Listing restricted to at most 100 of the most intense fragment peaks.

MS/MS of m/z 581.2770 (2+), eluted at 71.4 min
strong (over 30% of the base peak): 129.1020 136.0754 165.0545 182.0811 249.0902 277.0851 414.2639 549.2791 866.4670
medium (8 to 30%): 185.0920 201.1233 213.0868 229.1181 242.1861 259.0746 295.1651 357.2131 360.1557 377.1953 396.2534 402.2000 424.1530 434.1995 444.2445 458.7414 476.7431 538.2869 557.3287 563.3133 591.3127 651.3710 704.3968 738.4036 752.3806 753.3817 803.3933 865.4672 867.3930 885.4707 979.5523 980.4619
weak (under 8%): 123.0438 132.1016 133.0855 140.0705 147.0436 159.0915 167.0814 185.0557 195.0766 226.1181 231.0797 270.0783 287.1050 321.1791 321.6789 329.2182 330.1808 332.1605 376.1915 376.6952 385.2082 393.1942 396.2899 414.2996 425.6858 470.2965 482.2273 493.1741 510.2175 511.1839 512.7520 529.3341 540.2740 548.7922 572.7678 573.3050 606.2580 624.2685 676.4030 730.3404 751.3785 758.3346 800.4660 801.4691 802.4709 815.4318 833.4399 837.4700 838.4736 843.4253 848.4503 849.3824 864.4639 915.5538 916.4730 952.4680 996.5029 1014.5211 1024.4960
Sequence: M[Oxidation]EFSLKDLY [99%]
Modifications: oxidation on M1; Monoisotopic mass: 1160.5424 Da; Mass error: -2.5 ppm; Matched intensity: 50%; Bonds covered: 7 of 8; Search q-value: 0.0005; Protein match: DNA helicase MCM8 (MCM8, Q9UJA3); Position in protein: 383-391; Taxon: Homo sapiens
Assignments:
ion	m/z
Imm-Y	136.08
y1	182.08
internal SL	201.12
b2-64	213.09
internal DL	229.12
internal LK	242.19
a2	249.09
b2-18	259.07
b2	277.09
y2	295.17
internal SLK	329.22
internal LKD	357.21
b3-64	360.16
b3	424.15
b7-17^2+	425.69
b7^2+	434.20
internal SLKD	444.24
internal LKDL	470.30
b8-17^2+	482.23
b4-18	493.17
b4	511.18
y4	538.29
prec-64^2+	549.28
prec-17^2+	572.77
b5-18	606.26
b5	624.27
y5	651.37
y6	738.40
b7-64	803.39
b7-18	849.38
b7	867.39
y7	885.47
b8-64	916.47
y8-18	996.50
y8	1014.52

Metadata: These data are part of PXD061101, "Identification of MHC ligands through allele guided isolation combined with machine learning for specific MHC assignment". This one is from Homo sapiens. The sample: strain: LP-1; material: cell line MHC class I immunopeptides; extract: 35% acetonitrile C18 elution. These are peptides measured without any protease digest. The mass spectrometer used was Q Exactive, with HCD as the fragmentation method.